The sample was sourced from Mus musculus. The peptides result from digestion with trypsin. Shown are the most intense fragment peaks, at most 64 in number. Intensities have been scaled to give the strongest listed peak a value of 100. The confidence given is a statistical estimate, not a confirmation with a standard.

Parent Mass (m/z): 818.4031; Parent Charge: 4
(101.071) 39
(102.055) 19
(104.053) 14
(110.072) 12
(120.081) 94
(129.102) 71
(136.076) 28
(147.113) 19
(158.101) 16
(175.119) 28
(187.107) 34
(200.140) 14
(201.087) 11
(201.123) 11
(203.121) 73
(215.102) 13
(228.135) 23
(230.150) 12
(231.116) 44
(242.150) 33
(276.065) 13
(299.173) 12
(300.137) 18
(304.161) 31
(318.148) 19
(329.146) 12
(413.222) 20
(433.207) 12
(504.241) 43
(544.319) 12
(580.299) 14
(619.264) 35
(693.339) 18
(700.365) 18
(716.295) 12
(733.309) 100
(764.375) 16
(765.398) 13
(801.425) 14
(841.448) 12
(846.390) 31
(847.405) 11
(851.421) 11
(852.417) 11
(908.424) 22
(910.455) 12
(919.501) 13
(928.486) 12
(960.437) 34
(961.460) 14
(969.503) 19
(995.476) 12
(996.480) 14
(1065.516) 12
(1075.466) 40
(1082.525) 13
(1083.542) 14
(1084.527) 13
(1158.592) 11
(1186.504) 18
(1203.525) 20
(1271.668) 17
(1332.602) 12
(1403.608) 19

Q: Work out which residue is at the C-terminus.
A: Arginine (R)

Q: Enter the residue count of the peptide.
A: It has 28 residues.

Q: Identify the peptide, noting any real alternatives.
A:
  MVSLLQEKNDLQLQVQAEQDNLNDAEER - 99%

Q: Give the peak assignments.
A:
Q immonium: 101.071
E immonium: 102.055
M immonium: 104.053
y1: 175.119
internal-VS: 187.107
internal-QV-CO: 200.140
internal-AE: 201.087
internal-SL: 201.123
a2: 203.121
internal-QV: 228.135
b2: 231.116
internal-LQ: 242.150
internal-VQA: 299.173
b3-H2O: 300.137
y2: 304.161
b3: 318.148
internal-QAE: 329.146
b4-H2O: 413.222
y3: 433.207
y4: 504.241
b5: 544.319
y5: 619.264
b12++: 700.365
y6: 733.309
b7: 801.425
y7: 846.390
y8: 960.437
y9: 1075.466
b10: 1158.592
y10-NH3: 1186.504
y10: 1203.525
b11: 1271.668
y12: 1403.608